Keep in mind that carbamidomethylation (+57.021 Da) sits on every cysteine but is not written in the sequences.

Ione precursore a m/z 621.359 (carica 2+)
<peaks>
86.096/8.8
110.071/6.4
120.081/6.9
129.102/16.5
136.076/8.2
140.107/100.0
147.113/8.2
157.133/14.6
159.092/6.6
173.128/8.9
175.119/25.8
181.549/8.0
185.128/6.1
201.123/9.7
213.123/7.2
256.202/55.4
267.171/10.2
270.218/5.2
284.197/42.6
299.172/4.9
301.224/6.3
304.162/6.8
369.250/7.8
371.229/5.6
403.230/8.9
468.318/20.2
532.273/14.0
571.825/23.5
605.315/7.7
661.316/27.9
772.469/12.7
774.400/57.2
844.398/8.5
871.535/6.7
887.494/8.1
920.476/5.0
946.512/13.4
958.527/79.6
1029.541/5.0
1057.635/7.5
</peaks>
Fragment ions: 86.10: imm. L/I, 175.12: y1, 256.20: a2, 267.17: b2-NH3, 284.20: b2, 304.16: y2, 369.25: K[+56.0262]K[+56.0262] internal, 403.23: y3, 468.32: b3, 532.27: y4, 571.83: y8 2+, 661.32: y5, 774.40: y6, 958.53: y7
Candidates:
1) VK[+56.0262]K[+56.0262]LEEVER (0.90)
PTMs: propionylation on K2 and propionylation on K3
Formula: C55H96N14O18
Calculated monoisotopic mass: 1240.7027 Da
Matched intensity: 56%
Backbone bonds with an ion: 8 of 8
Source protein: Eukaryotic translation initiation factor 3 subunit A (EIF3A, Q14152)
Residues: 848-856
Taxon: Homo sapiens
Measured neutral mass: 1240.703 Da
Order taken from the database: none

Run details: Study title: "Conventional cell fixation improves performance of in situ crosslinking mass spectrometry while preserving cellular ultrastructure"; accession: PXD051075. The study's record names Escherichia coli and Homo sapiens. Recorded for this sample: strain: A549; material: cells; treatment: 4% formaldehyde fixation; dose: 1 mM labeling reagent; time: 30 min labeling; medium: Ham's F-12K with 10% FBS. Protease for the digest: trypsin. Peptides were fragmented with HCD and the spectra were recorded on Orbitrap Eclipse.